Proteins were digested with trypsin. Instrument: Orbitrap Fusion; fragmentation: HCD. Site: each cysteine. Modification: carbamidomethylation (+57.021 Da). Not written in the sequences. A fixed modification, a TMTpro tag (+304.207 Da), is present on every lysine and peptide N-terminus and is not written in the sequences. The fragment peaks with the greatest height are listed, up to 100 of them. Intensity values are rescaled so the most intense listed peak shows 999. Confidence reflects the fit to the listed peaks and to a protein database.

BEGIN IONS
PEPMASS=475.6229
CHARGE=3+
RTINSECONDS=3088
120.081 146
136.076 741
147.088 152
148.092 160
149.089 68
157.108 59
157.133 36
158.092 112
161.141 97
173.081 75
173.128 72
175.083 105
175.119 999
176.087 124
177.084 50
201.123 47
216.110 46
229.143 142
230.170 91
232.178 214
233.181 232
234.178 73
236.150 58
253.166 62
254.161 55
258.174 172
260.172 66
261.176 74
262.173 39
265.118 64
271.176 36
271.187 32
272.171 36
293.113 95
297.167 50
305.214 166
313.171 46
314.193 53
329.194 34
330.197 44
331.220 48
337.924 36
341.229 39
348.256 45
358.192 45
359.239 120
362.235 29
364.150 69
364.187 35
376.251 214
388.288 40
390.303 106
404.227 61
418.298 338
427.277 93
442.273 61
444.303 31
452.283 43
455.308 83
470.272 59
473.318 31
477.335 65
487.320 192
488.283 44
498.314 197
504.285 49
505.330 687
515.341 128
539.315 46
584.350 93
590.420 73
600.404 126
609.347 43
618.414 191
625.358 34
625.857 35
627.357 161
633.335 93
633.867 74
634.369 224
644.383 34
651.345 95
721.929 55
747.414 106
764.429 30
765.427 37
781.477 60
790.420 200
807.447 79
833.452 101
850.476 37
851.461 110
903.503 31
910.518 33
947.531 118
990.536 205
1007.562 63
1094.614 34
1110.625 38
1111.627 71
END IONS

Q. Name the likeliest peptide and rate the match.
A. LSIYEALRR
Confidence: almost certain

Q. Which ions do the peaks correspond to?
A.
136.076	Imm-Y
157.108	y1-18
158.092	y1-17
173.128	internal-SI-28
175.119	y1
201.123	internal-SI
258.174	y4^2
265.118	internal-YE-28
293.113	internal-YE
305.214	intact tag
314.193	y2-17
331.220	y2
341.229	internal-ALR
364.150	internal-YEA
364.187	internal-SIY
390.303	a1
404.227	y6^2
418.298	b1
427.277	y3-17
444.303	y3
470.272	internal-EALR
477.335	a2
487.320	b2-18
498.314	y4-17
504.285	y8^2
505.330	b2
515.341	y4
590.420	a3
600.404	b3-18
618.414	b3
627.357	y5-17
644.383	y5
781.477	b4
790.420	y6-17
807.447	y6
903.503	y7-17
910.518	b5
990.536	y8-17
1007.562	y8

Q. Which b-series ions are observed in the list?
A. b1, b2, b3, b4 and b5.

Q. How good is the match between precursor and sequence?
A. Error in ppm: -0.2 (calculated m/z 475.6230).

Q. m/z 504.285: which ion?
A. Peak m/z 504.285 -> y8^2: the last 8 residues (SIYEALRR), charge 2+.